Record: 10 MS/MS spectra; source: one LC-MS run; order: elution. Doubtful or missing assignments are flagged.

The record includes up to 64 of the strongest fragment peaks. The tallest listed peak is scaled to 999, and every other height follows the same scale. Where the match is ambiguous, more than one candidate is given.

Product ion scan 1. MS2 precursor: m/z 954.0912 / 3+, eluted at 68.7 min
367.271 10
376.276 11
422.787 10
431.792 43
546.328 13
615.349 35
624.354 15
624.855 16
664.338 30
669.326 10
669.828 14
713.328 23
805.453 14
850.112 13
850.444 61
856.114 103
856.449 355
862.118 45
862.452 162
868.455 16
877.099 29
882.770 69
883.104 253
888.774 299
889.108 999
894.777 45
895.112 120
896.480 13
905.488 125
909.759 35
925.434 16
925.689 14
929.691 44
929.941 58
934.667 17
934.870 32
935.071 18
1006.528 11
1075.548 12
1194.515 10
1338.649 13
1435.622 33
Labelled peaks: 431.792 [y3^2+], 1435.622 [b10], 664.338 [y7-H3PO4^2+], 713.328 [y7^2+], 805.453 [b5], 669.828 [b10-H3PO4^2+ 13C], 546.328 [y5^2+], 1075.548 [b8-H3PO4], 376.276 [y1], 1006.528 [b7], 422.787 [y3-H2O^2+], 669.326 [b10-H3PO4^2+], 367.271 [y2^2+]
Candidate: (+229.16)-RNSFASNS(+79.97)FDS(+79.97)S(+79.97)NDEK(+229.16)K(+229.16)
Estimated confidence: 80%
Could also be: (+229.16)-RNSFAS(+79.97)NSFDS(+79.97)S(+79.97)NDEK(+229.16)K(+229.16) (10%)
From protein: non-specific serine/threonine protein kinase (PF3D7_1114700, Q8IIL5)

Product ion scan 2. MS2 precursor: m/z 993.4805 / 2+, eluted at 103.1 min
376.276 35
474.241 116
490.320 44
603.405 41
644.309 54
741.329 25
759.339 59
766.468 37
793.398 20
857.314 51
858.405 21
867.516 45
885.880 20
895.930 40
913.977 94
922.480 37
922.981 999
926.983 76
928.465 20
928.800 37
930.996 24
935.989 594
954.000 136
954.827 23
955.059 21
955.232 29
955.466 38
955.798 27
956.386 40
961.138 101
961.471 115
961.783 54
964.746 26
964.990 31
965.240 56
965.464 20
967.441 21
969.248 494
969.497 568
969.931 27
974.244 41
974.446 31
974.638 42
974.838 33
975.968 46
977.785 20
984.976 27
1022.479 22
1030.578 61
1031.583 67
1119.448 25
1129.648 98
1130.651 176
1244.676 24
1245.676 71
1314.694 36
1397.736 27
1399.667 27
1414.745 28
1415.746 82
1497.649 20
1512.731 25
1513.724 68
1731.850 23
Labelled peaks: 474.241 [b2], 1129.648 [y7], 1031.583 [y6 13C], 1030.578 [y6], 759.339 [b5-H3PO4], 644.309 [b4-H3PO4], 857.314 [b5], 867.516 [y5], 490.320 [y2], 603.405 [y3], 956.386 [b6], 766.468 [y4], 376.276 [y1], 1414.745 [y10-H3PO4], 984.976 [p-NH3^2+], 1512.731 [y10], 1119.448 [b7], 1244.676 [y8], 858.405 [b6-H3PO4]
Candidate: (+229.16)-EDTS(+79.97)DVYTYLNK(+229.16)
Estimated confidence: 80%
Could also be: (+229.16)-EDT(+79.97)SDVYTYLNK(+229.16) (20%)
From protein: Sodium/hydrogen exchanger (PF3D7_1303500, Q8IET0)

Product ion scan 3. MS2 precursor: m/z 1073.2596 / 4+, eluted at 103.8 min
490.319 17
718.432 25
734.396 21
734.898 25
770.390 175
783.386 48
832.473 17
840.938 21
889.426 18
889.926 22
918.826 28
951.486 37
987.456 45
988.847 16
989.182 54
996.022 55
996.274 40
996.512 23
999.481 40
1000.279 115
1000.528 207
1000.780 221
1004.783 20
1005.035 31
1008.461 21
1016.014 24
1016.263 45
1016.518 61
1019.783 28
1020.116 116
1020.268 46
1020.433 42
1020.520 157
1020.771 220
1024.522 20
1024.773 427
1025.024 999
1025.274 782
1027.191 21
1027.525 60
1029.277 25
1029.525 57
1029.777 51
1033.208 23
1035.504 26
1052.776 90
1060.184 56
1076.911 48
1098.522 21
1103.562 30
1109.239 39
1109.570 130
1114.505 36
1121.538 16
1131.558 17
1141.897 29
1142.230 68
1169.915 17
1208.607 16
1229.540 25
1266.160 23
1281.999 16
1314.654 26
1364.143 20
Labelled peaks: 770.390 [b5-H3PO4], 783.386 [b9^2+], 999.481 [y6], 718.432 [y4], 734.898 [b9-H3PO4^2+ 13C], 889.926 [b11^2+ 13C], 734.396 [b9-H3PO4^2+], 889.426 [b11^2+], 832.473 [y5], 490.319 [y2]
Candidate: (+229.16)-DLNES(+79.97)PK(+229.16)NEPDIVYEEK(+229.16)T(+79.97)IDNS(+79.97)NEVNK(+229.16)
Estimated confidence: 60%
Could also be: (+229.16)-DLNES(+79.97)PK(+229.16)NEPDIVY(+79.97)EEK(+229.16)TIDNS(+79.97)NEVNK(+229.16) (10%); (+229.16)-DLNES(+79.97)PK(+229.16)NEPDIVY(+79.97)EEK(+229.16)T(+79.97)IDNSNEVNK(+229.16) (10%)
From protein: Uncharacterized protein (PF3D7_1445700, Q8IL16)

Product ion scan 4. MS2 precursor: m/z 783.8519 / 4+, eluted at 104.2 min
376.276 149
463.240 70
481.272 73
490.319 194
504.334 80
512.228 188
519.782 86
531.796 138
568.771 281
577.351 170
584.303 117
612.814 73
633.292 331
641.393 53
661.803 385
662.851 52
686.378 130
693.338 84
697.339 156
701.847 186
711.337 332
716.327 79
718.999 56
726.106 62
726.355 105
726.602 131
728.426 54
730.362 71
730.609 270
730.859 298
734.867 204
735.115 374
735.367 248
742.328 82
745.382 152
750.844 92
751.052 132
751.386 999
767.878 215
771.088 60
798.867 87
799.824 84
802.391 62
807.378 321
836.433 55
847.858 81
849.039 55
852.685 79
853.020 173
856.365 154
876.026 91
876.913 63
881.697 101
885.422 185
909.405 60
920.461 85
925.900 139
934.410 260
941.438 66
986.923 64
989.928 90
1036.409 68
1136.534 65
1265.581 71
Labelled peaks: 661.803 [b9^2+], 711.337 [b10^2+], 633.292 [b3], 807.378 [y12-H3PO4^2+], 568.771 [b7^2+], 934.410 [y14^2+], 767.878 [b11^2+], 490.319 [y2], 512.228 [b6^2+], 885.422 [y14-H3PO4^2+], 853.020 [b19^3+ 13C], 577.351 [y3], 856.365 [y12^2+], 376.276 [y1], 925.900 [y14-NH3^2+], 531.796 [y7^2+], 584.303 [b8-H3PO4^2+], 881.697 [b20^3+], 989.928 [y15-H2O^2+], 519.782 [b7-H3PO4^2+], 799.824 [y11^2+], 847.858 [y12-NH3^2+], 716.327 [y10^2+], 852.685 [b19^3+], 612.814 [b9-H3PO4^2+], 481.272 [y6^2+], 1265.581 [b8], 463.240 [b6-H3PO4^2+], 1136.534 [b7], 986.923 [b15-H3PO4^2+], 802.391 [b12-H3PO4^2+], 909.405 [b5]
Candidate: (+229.16)-HVS(+79.97)FENLEGVIS(+79.97)SS(+79.97)DTRNNSNK(+229.16)
Estimated confidence: 60%
Could also be: (+229.16)-HVS(+79.97)FENLEGVIS(+79.97)S(+79.97)SDTRNNSNK(+229.16) (25%); (+229.16)-HVS(+79.97)FENLEGVISS(+79.97)S(+79.97)DTRNNSNK(+229.16) (5%)
From protein: Serine/threonine protein kinase, putative (PF3D7_1356800, Q8IDD4)

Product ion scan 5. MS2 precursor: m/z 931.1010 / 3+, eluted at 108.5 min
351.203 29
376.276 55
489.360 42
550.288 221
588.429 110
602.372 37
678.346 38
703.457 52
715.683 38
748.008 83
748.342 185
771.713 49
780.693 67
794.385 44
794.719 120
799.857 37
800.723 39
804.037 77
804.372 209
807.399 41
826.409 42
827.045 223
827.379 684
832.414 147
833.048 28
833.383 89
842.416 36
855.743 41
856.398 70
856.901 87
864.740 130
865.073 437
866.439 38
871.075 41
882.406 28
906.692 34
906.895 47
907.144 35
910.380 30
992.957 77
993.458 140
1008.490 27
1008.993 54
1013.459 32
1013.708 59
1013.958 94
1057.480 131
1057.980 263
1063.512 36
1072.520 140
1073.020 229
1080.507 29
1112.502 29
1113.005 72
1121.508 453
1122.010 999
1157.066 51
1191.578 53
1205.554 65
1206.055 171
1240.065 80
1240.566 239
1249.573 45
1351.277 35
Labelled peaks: 1122.010 [b16^2+ 13C], 1121.508 [b16^2+], 1057.980 [b15^2+ 13C], 1240.566 [b19-NH3^2+], 1073.020 [b16-H3PO4^2+ 13C], 550.288 [y5], 1206.055 [b18^2+ 13C], 1072.520 [b16-H3PO4^2+], 993.458 [b14^2+ 13C], 1057.480 [b15^2+], 856.901 [b12^2+ 13C], 1240.065 [b19-H2O^2+], 992.957 [b14^2+], 1113.005 [b16-NH3^2+], 856.398 [b12^2+], 1205.554 [b18^2+], 1008.993 [b15-H3PO4^2+ 13C], 678.346 [y6], 799.857 [b11^2+], 1080.507 [y9], 1112.502 [b16-H2O^2+], 1008.490 [b15-H3PO4^2+]
Candidate: (+229.16)-RTVSFSS(+79.97)EEEHIC(+57.02)IEQPASLY
Estimated confidence: 40%
Could also be: (+229.16)-RTVSFS(+79.97)SEEEHIC(+57.02)IEQPASLY (30%); (+229.16)-RTVS(+79.97)FSSEEEHIC(+57.02)IEQPASLY (10%); another sequence or form (20%)

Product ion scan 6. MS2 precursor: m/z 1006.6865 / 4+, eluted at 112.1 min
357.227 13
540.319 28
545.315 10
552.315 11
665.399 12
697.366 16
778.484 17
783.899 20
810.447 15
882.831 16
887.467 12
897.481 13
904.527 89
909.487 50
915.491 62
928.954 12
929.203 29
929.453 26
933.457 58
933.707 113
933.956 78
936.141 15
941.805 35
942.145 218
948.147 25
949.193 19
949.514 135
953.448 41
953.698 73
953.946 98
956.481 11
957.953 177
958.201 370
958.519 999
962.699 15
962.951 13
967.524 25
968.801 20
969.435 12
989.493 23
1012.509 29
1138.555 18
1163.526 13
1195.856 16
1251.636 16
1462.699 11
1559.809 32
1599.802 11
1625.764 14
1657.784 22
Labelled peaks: none made
Candidate: unidentified

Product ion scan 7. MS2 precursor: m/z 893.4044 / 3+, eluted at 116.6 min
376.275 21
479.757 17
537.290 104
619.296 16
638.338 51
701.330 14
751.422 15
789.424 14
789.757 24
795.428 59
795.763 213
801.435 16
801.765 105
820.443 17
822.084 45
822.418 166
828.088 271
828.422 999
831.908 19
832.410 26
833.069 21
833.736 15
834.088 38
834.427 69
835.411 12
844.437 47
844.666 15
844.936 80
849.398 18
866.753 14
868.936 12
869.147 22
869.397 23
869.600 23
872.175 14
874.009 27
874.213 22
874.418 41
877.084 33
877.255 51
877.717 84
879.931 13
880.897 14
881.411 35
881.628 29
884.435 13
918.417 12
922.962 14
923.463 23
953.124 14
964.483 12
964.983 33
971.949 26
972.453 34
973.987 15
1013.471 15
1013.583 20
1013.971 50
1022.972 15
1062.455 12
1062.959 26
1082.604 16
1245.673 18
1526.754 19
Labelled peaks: 537.290 [y4], 638.338 [y5], 972.453 [b14-H3PO4^2+ 13C], 832.410 [b12-H3PO4^2+ 13C], 971.949 [b14-H3PO4^2+], 1062.959 [b15-NH3^2+], 1013.583 [b7], 831.908 [b12-H3PO4^2+], 1245.673 [b9-H3PO4], 820.443 [y7-H3PO4], 619.296 [y10-H3PO4^2+], 1082.604 [b8-H3PO4], 751.422 [y6], 880.897 [b12^2+], 1062.455 [b15-H2O^2+], 918.417 [y7]
Candidate: (+229.16)-INSLINES(+79.97)YS(+79.97)IHS(+79.97)LTPQHR
Estimated confidence: 80%
Could also be: (+229.16)-INS(+79.97)LINESYS(+79.97)IHS(+79.97)LTPQHR (5%); another sequence or form (15%)
From protein: Uncharacterized protein (PF3D7_0813100, Q8IAW6)

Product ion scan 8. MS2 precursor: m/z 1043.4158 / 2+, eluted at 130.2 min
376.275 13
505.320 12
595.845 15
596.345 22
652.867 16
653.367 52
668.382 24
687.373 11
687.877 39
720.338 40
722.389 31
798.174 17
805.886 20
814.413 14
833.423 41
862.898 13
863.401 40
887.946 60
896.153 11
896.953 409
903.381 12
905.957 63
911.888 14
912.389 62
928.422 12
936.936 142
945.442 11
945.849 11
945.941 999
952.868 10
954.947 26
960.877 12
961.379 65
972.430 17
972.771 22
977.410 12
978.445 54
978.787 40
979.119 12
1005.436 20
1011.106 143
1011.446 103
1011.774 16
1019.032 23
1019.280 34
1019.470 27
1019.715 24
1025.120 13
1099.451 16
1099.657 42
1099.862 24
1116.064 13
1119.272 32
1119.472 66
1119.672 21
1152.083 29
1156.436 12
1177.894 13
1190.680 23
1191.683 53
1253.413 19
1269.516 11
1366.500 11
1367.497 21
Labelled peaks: 833.423 [b5], 720.338 [b4], 1190.680 [b6], 596.345 [b6^2+ 13C], 1253.413 [y7], 798.174 [y6-H3PO4], 652.867 [b7^2+], 595.845 [b6^2+], 911.888 [b11-H3PO4^2+], 960.877 [b11^2+], 687.373 [b8-H3PO4^2+], 1366.500 [y8], 896.153 [y6]
Candidate: (+229.16)-C(+57.02)C(+57.02)GIIK(+229.16)NS(+79.97)S(+79.97)S(+79.97)DF
Estimated confidence: 85%
Could also be: another sequence or form (15%)
Cleavages seen: 5 of 11
From protein: SAYSvFN domain-containing protein, putative (PF3D7_0825300, Q8IB87)
Order taken from the database: C1-I4, S8-D11

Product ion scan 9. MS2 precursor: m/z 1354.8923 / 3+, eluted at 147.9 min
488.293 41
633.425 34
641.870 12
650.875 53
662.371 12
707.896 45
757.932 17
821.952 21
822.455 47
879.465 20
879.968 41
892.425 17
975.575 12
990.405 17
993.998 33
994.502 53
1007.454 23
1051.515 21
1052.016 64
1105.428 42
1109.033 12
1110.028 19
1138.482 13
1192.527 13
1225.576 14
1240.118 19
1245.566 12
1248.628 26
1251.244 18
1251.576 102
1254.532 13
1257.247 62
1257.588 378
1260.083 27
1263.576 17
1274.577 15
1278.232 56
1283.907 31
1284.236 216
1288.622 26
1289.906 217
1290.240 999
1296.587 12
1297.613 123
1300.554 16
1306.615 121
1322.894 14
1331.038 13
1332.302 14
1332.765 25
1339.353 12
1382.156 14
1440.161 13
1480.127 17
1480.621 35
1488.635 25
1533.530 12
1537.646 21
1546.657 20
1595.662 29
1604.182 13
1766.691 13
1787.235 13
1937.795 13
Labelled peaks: 1251.576 [b9-H3PO4], 994.502 [y15^2+ 13C], 650.875 [y9^2+], 707.896 [y10^2+], 1105.428 [b7], 879.968 [y13^2+ 13C], 488.293 [y6^2+], 633.425 [y3], 993.998 [y15^2+], 1007.454 [b7-H3PO4], 821.952 [y12^2+], 1051.515 [y16^2+], 879.465 [y13^2+], 990.405 [b6], 892.425 [b6-H3PO4], 1138.482 [b8-H3PO4], 975.575 [y6], 641.870 [y9-H2O^2+], 1109.033 [y17^2+], 662.371 [b4-H3PO4]
Candidate: (+229.16)-YSIS(+79.97)DDDMLS(+79.97)S(+79.97)YDDNDDEVNPLDVQDTRK(+229.16)
Estimated confidence: 50%
Could also be: (+229.16)-YS(+79.97)ISDDDMLS(+79.97)S(+79.97)YDDNDDEVNPLDVQDTRK(+229.16) (30%); (+229.16)-YSIS(+79.97)DDDMLSS(+79.97)Y(+79.97)DDNDDEVNPLDVQDTRK(+229.16) (5%); another sequence or form (15%)
From protein: CPSF (Cleavage and polyadenylation specific factor), subunit A, putative (PF3D7_0317700, O77380)

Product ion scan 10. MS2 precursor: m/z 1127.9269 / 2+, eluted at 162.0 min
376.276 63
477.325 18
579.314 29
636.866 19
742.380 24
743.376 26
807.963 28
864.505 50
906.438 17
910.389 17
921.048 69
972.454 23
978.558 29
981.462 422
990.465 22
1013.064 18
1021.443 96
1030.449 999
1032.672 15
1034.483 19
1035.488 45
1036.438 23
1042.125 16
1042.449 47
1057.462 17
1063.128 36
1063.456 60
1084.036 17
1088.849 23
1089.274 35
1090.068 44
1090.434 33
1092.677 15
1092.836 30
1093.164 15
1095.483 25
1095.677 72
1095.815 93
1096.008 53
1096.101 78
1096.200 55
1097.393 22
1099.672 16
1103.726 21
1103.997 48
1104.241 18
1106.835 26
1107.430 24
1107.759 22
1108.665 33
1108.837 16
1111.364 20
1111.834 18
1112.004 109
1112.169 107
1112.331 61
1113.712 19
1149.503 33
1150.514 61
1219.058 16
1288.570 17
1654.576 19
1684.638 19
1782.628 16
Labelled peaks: 376.276 [y1], 1149.503 [b6], 579.314 [b2], 742.380 [b3], 1034.483 [b5]
Candidate: (+229.16)-WYYYEDS(+79.97)S(+79.97)S(+79.97)NDK(+229.16)
Estimated confidence: 45%
Could also be: another sequence or form (55%)

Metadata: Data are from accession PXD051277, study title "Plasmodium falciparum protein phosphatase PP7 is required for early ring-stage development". In terms of species, the sample is from Plasmodium falciparum 3D7. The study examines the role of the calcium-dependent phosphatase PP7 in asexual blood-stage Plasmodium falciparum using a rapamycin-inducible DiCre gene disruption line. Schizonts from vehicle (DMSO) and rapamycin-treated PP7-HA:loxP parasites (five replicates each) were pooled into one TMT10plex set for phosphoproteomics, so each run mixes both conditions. The sample: strain: 3D7 DiCre PP7-HA:loxP; material: schizonts (saponin-lysed parasite pellet); medium: RPMI 1640 with Albumax II in human erythrocytes; extract: SMOAC phosphopeptide enrichment, basic reversed-phase fractionation; tmt channels: vehicle (DMSO) vs rapamycin-induced PP7 disruption, 5 each; fraction: fraction 4. Enzyme: trypsin. Instrument: Orbitrap Eclipse (fragmentation by CID).